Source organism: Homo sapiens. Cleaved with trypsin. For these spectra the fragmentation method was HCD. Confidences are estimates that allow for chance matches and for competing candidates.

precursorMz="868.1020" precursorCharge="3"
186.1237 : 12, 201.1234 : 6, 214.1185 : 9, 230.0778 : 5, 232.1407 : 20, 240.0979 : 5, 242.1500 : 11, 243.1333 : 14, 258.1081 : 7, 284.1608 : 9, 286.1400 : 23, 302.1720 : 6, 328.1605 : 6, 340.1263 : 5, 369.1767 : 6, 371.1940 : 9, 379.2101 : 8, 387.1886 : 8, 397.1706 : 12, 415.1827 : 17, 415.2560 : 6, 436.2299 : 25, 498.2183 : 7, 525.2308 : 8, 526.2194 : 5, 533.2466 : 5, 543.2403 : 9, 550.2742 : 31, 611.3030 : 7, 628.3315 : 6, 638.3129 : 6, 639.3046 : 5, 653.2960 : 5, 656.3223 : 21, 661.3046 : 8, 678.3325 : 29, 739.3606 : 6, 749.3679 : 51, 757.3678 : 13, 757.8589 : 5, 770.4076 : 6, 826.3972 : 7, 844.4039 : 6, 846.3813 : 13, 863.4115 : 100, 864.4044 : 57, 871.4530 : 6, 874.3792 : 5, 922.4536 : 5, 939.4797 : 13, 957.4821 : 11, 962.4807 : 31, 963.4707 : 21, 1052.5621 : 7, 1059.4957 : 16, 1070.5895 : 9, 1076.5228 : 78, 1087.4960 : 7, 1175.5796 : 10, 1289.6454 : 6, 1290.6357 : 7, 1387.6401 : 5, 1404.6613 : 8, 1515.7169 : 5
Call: GDLEQLTSLLQN(deam)NVNVNAQNGFGR
Chance of being right: 55%
Alternative assignments: GDLEQLTSLLQNN(deam)VNVNAQNGFGR (confidence 40%)
Protein match: Cyclin-dependent kinase 4 inhibitor C (CDKN2C, P42773)
Location: 16-39
Species: Homo sapiens
Fragment annotation (first sequence): 232.1407 = y2, 379.2101 = y3, 436.2299 = y4, 550.2742 = y5, 678.3325 = y6, 749.3679 = y7, 863.4115 = y8, 962.4807 = y9, 1076.5228 = y10, 1289.6454 = y12, 1404.6613 = y13, 286.1400 = b3, 415.1827 = b4, 543.2403 = b5, 656.3223 = b6, 757.3678 = b7, 844.4039 = b8, 957.4821 = b9, 533.2466 = y5-NH3, 661.3046 = y6-NH3, 846.3813 = y8-NH3, 1059.4957 = y10-NH3, 1387.6401 = y13-NH3, 397.1706 = b4-H2O, 525.2308 = b5-H2O, 526.2194 = b5-NH3, 638.3129 = b6-H2O, 639.3046 = b6-NH3, 739.3606 = b7-H2O, 826.3972 = b8-H2O, 939.4797 = b9-H2O, 1052.5621 = b10-H2O, 387.1886 = a4, 628.3315 = a6, 186.1237 = internal NV-CO, 201.1234 = internal SL, 214.1185 = internal NV, 230.0778 = internal N(deam)N, 240.0979 = internal EQ-H2O, 242.1500 = internal QL, 243.1333 = internal LE, 258.1081 = internal EQ, 284.1608 = internal LTS-H2O, 302.1720 = internal LTS, 328.1605 = internal NVN, 371.1940 = internal LEQ, 415.2560 = internal LTSL